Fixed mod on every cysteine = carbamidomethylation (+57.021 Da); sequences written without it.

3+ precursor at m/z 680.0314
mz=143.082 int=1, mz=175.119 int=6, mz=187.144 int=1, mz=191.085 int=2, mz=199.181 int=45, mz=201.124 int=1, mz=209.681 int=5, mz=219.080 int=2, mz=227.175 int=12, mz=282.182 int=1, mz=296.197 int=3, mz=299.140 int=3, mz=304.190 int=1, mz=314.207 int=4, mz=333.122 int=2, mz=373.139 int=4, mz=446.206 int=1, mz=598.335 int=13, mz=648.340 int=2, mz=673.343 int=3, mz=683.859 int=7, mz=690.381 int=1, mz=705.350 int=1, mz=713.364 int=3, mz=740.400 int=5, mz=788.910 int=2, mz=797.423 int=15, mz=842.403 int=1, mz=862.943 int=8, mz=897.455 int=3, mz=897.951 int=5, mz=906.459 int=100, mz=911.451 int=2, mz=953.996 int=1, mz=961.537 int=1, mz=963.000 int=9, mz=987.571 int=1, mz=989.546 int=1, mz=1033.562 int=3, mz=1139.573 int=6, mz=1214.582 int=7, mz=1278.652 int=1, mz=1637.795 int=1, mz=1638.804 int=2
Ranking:
#1 LISMNLARPSLEDYFIR: secure, 99%
PTMs: none
Elemental formula: C92H148N24O26S
Theoretical neutral mass: 2037.0717 Da
Precursor mass error: +0.3 ppm
Share of listed intensity explained: 86%
Bond coverage: 12 of 16
Protein's organism: Synechocystis sp.
Observed mass: 2037.072 Da
Fragment annotation: 175.119 [y1]; 191.085 [internal-SM-CO]; 199.181 [a2]; 201.124 [internal-IS]; 219.080 [internal-SM]; 227.175 [b2]; 296.197 [b3-H2O]; 314.207 [b3]; 333.122 [internal-SMN]; 446.206 [internal-ISMN]; 598.335 [y4]; 648.340 [y10 2+]; 683.859 [y11 2+]; 713.364 [y5]; 740.400 [y12 2+]; 788.910 [y13-NH3 2+]; 797.423 [y13 2+]; 842.403 [y6]; 862.943 [y14 2+]; 897.455 [y15-H2O 2+]; 897.951 [y15-NH3 2+]; 906.459 [y15 2+]; 953.996 [y16-H2O 2+]; 963.000 [y16 2+]; 1139.573 [y9]; 1278.652 [y10-NH3]

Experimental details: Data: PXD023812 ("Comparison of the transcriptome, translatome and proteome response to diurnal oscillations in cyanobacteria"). Source species: Synechocystis sp. PCC 6803 substr. GT-I. Conditions of this sample: strain: PCC 6803 substrain GT-I; material: cells; medium: BG-11; setting: turbidostat photobioreactor, artificial day-night light regime, 7% CO2. The protease used was trypsin. Peptides were fragmented with HCD and the spectra were recorded on Q Exactive HF.